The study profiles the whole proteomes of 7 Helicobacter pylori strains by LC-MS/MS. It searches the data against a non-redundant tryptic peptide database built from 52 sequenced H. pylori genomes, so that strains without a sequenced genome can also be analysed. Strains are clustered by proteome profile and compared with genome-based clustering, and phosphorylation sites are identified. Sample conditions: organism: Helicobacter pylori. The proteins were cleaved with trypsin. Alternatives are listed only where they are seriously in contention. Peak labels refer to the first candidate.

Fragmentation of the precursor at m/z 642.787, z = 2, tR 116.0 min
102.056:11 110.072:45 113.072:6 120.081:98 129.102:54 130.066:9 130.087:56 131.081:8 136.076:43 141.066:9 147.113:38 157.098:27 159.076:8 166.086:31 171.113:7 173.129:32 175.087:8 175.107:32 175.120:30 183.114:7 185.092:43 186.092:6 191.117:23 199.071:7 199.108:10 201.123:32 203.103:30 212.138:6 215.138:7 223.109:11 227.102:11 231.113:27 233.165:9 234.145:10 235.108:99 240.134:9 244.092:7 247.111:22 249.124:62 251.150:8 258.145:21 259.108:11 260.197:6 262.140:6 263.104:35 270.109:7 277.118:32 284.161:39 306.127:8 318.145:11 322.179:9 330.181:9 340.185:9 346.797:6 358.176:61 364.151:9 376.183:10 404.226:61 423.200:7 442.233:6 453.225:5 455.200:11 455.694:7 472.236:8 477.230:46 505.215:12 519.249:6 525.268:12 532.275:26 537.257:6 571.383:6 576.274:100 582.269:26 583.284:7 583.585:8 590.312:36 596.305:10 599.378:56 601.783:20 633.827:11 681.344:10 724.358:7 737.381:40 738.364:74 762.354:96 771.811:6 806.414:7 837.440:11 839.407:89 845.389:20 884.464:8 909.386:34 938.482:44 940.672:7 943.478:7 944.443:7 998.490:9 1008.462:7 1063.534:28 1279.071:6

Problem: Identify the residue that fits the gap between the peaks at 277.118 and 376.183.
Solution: The gap comes to 99.065. The residue that fits is valine (V), residue mass 99.068.

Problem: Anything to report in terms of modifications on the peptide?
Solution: Yes: oxidation on M4.

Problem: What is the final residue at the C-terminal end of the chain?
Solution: Arginine, i.e. R.

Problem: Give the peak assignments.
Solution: 175.120 y1 +R, 404.226 y4 +GTA, 519.249 y5 +D, 576.274 y6 +G, 762.354 y7 +W, 909.386 y8 +M[Oxidation], 455.200 y8(2+), 1008.462 y9 +V, 277.118 b2 +EF, 376.183 b3 +V, 330.181 y3-17, 845.389 y8-64, 423.200 y8-64(2+), 259.108 b2-18, 358.176 b3-18, 505.215 b4-18, 102.056 a1, 249.124 a2, 120.081 Imm-F

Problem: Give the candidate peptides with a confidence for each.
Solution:
1) EFVM[Oxidation]WGDGTAR: near certain
Looks chimeric with: ASENFFITNDK (2+), giving 147.113 y1, 159.076 b2, 262.140 y2, 477.230 y4, 590.312 y5, 737.381 y6, 998.490 y8